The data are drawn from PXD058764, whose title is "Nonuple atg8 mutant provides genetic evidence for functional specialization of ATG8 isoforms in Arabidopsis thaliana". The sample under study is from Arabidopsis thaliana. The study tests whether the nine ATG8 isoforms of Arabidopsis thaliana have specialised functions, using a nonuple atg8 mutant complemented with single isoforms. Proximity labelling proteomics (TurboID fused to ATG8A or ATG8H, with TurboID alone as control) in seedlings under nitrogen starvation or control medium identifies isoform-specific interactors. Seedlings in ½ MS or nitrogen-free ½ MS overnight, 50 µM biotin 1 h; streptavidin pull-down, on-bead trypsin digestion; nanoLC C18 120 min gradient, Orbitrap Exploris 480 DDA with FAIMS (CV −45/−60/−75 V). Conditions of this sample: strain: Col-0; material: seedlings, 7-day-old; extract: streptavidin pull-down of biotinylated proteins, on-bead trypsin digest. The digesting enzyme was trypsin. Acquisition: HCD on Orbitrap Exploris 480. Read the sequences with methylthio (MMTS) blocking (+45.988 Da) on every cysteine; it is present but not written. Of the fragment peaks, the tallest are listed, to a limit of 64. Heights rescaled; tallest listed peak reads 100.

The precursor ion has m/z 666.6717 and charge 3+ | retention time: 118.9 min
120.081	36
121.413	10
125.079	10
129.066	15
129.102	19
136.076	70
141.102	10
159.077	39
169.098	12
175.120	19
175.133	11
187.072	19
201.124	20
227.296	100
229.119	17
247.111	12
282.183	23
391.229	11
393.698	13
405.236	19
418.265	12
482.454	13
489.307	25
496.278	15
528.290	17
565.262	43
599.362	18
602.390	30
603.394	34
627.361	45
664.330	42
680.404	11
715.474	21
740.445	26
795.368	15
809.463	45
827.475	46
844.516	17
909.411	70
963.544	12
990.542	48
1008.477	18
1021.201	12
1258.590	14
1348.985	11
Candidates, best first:
1. RIGSNVLSYVNMVCAGLR: 0.99
Matched intensity: 51%; Bonds covered: 10 of 17
Fragment assignments: Imm-Y = 136.076 | y8 = 909.411 | b9 = 990.542 | b8 = 827.475 | b6 = 627.361 | b8-H2O = 809.463 | y5 = 565.262 | y6 = 664.330 | b7 = 740.445 | internal LS = 201.124 | b8-H2O^2 = 405.236 | y1 = 175.120 | y9 = 1008.477 | a6 = 599.362 | b5 = 528.290 | internal AG = 129.066 | y7 = 795.368 | y11 = 1258.590